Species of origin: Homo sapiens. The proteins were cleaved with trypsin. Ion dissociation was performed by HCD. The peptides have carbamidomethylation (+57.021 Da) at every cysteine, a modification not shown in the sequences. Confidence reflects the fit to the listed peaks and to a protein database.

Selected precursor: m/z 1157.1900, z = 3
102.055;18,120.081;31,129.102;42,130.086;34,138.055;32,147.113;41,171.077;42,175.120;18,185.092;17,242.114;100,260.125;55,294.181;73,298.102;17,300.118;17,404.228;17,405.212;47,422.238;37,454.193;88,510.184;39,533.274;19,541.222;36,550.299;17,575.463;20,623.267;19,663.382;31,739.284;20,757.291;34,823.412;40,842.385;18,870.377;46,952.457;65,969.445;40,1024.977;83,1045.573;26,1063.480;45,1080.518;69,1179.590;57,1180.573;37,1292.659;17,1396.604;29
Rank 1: QGEETLSCSEEGLPGPSDSSELVQECLQQFK selected as M+1
Assignment confidence: good, 90%
Also possible: n/a
Mods: only the fixed ones
Monoisotopic mass: 3467.5345 Da
Matched intensity: 69%
Bonds covered: 11 of 30
Precursor neutral mass: 3468.548 Da (M+1 peak)
Peaks accounted for:
mz,ion
102.06,imm. E
120.08,imm. F
129.10,y1-H2O
130.09,y1-NH3
147.11,y1
185.09,int(PS)
242.11,int(GPS)
294.18,y2
298.10,b3-NH3
300.12,int(PSD)
404.23,y3-H2O
405.21,y3-NH3
422.24,y3
454.19,int(PGPSD)
533.27,y4-NH3
541.22,int(PGPSDS)
550.30,y4
663.38,y5
823.41,y6
952.46,y7
1024.98,y18 2+
1063.48,y8-NH3
1080.52,y8
1179.59,y9
1292.66,y10